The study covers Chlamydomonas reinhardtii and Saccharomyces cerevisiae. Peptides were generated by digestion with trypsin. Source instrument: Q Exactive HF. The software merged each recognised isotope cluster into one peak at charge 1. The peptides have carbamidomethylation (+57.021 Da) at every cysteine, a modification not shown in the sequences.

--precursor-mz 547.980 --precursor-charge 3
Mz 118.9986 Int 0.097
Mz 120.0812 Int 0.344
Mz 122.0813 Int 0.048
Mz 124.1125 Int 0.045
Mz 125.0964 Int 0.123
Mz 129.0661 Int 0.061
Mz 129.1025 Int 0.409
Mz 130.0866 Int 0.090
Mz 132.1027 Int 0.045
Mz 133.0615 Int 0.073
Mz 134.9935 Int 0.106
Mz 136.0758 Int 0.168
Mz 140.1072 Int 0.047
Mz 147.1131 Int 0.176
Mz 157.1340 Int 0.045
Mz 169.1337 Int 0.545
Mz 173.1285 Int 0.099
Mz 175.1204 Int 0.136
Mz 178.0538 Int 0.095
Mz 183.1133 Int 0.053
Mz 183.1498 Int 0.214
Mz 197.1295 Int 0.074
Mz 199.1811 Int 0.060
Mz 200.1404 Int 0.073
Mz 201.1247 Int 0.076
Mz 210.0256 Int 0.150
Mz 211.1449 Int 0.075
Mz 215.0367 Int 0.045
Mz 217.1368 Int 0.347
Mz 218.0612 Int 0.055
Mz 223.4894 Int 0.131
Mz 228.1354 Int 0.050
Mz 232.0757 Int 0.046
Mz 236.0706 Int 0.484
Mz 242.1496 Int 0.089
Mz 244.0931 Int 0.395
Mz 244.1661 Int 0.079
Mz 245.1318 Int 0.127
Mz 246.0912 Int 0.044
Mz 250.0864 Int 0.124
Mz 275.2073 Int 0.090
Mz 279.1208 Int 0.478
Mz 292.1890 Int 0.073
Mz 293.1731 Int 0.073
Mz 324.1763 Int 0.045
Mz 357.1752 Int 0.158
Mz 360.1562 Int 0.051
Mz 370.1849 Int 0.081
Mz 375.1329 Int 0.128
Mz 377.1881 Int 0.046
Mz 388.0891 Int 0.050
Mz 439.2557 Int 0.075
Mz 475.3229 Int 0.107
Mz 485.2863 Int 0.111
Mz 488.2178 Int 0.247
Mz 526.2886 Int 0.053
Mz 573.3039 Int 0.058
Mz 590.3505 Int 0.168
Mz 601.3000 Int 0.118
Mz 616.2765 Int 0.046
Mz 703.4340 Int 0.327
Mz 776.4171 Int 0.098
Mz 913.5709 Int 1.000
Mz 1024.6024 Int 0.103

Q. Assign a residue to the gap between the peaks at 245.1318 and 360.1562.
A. Between the peaks lies a gap of 115.0244, matching aspartate (D), for which the residue mass is 115.0269.

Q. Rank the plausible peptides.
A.
* LMDQIQPIIDSLKK | very strong

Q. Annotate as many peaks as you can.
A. 129.10 = y1-H2O, 130.09 = y1-NH3, 147.11 = y1, 217.14 = a2, 245.13 = b2, 275.21 = y2, 357.18 = int DQI, 360.16 = b3, 375.13 = int MDQ, 439.26 = int PIID, 475.32 = y4, 488.22 = b4, 526.29 = int PIIDS, 573.30 = a5, 590.35 = y5, 601.30 = b5, 703.43 = y6, 913.57 = y8, 1024.60 = y9-NH3

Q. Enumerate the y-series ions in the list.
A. y1, y2, y4, y5, y6 and y8.